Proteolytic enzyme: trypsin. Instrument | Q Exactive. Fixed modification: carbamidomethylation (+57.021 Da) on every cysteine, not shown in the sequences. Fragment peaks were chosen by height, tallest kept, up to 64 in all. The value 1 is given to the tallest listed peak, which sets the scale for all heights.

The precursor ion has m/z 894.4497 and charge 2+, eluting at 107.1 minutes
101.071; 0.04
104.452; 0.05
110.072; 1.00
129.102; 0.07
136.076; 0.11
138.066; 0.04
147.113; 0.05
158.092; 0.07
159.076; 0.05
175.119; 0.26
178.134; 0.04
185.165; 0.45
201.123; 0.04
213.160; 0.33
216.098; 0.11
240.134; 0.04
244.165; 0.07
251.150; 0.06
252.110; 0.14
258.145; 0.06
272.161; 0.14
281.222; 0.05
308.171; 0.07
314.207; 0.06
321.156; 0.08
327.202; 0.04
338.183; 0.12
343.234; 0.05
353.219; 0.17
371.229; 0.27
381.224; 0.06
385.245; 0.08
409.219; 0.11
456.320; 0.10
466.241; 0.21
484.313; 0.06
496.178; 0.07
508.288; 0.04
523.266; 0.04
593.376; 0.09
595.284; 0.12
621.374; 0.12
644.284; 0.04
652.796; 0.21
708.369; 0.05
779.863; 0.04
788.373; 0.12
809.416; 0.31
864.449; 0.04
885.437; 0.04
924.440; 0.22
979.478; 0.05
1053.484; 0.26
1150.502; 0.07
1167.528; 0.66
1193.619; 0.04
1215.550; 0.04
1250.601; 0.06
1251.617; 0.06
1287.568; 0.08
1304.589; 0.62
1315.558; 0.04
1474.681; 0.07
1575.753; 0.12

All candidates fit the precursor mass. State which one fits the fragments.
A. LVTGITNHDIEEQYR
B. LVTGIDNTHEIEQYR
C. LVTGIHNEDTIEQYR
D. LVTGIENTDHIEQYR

Best fit: C
Ion matches (b and y): 14 for A, 15 for B, 21 for C and 15 for D.

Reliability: firm, 99%
Identified fragments: 101.071 = imm. Q, 110.072 = imm. H, 136.076 = imm. Y, 158.092 = y1-NH3, 159.076 = int TG, 175.119 = y1, 185.165 = a2, 201.123 = int VT, 213.160 = b2, 240.134 = int VTG-H2O, 251.150 = int IH, 252.110 = int HN, 258.145 = int VTG, 272.161 = int TGI, 308.171 = int GIH, 314.207 = b3, 321.156 = y2-NH3, 338.183 = y2, 343.234 = a4, 353.219 = b4-H2O, 371.229 = b4, 409.219 = int TGIH, 456.320 = a5, 466.241 = y3, 484.313 = b5, 496.178 = int HNED, 593.376 = a6, 595.284 = y4, 621.374 = b6, 644.284 = y10-NH3++, 652.796 = y10++, 708.369 = y5, 779.863 = y13-NH3++, 788.373 = y13++, 809.416 = y6, 885.437 = parent-H2O++, 924.440 = y7, 979.478 = b9, 1053.484 = y8, 1150.502 = y9-NH3, 1167.528 = y9, 1193.619 = b11, 1287.568 = y10-NH3, 1304.589 = y10, 1474.681 = y12, 1575.753 = y13